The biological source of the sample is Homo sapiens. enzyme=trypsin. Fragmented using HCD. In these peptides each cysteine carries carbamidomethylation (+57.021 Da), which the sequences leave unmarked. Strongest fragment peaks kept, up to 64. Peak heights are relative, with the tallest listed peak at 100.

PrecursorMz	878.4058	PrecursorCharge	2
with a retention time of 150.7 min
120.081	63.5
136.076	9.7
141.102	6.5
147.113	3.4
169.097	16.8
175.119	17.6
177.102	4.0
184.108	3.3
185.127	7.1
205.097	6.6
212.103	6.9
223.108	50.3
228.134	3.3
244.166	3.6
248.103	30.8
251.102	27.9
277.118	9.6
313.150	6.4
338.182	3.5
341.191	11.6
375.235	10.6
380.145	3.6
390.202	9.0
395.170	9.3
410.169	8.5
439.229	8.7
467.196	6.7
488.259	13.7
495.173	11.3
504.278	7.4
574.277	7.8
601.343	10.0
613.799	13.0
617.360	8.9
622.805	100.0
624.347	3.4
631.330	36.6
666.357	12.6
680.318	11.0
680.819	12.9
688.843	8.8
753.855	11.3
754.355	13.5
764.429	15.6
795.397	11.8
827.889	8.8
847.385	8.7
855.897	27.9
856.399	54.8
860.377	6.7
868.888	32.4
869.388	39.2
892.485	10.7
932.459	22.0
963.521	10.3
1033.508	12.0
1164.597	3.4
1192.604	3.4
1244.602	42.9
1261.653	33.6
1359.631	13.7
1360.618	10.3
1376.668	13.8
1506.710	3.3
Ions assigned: y1 (175.12) | y3 (375.24) | y4 (504.28) | y5 (617.36) | y6 (764.43) | y7 (892.49) | y8 (963.52) | y10 (1164.60) | y11 (1261.65) | y11²⁺ (631.33) | y12 (1376.67) | y12²⁺ (688.84) | b2 (251.10) | b3 (380.15) | b4 (495.17) | a2 (223.11) | FLE internal (390.20) | imm(F) (120.08) | imm(Y) (136.08)
Plausible peptides:
#1 SYQ(deam)DPSNAQFLESIR (prob. 90%)
Formula: C76H114N20O28; Theoretical neutral mass: 1754.8111 Da; Backbone bonds with an ion: 11 of 14; Protein's organism: Homo sapiens; Measured neutral mass: 1754.797 Da; Order not shown by the fragments: S1-Y2, S6-N7, S13-I14